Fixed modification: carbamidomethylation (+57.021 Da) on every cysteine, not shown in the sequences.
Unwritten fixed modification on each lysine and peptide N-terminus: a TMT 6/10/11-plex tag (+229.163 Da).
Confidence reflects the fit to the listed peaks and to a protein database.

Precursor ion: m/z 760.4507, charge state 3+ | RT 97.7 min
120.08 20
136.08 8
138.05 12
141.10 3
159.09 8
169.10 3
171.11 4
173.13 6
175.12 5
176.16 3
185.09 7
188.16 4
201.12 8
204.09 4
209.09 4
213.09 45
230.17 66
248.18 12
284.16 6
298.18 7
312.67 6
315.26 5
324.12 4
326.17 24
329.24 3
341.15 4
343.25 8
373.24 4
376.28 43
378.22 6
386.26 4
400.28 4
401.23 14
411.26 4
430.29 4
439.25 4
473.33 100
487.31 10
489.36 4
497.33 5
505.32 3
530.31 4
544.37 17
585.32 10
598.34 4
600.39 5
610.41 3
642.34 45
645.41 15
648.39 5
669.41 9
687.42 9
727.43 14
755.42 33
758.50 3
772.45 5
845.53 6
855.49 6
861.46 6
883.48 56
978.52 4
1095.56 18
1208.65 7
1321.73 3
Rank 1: GNPSGIQPDLLISLTAPK 99%
Theoretical neutral mass: 2278.3302 Da; Precursor error: +0.0 ppm; Bonds covered: 14 of 17; Residues the ladder does not order: G1-N2, P3-S4, P8-D9
Peak assignments: 141.10 internal AP-CO, 169.10 internal AP, 171.11 internal GI, 173.13 internal IS-CO, 185.09 internal PS, 201.12 internal IS, 213.09 internal PD, 230.17 cleaved tag, 326.17 internal PDL, 341.15 internal QPD, 373.24 a2, 376.28 y1, 401.23 b2, 439.25 internal PDLL, 473.33 y2, 544.37 y3, 585.32 b4, 642.34 b5, 645.41 y4, 727.43 a6, 755.42 b6, 758.50 y5, 845.53 y6, 855.49 a7, 883.48 b7, 1095.56 b9, 1208.65 b10, 1321.73 b11

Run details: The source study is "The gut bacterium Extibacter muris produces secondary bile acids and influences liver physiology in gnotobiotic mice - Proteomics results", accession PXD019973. Source organism: Mus musculus. The sample: material: liver. Digestion protease: trypsin. The peptides were measured on Q Exactive HF.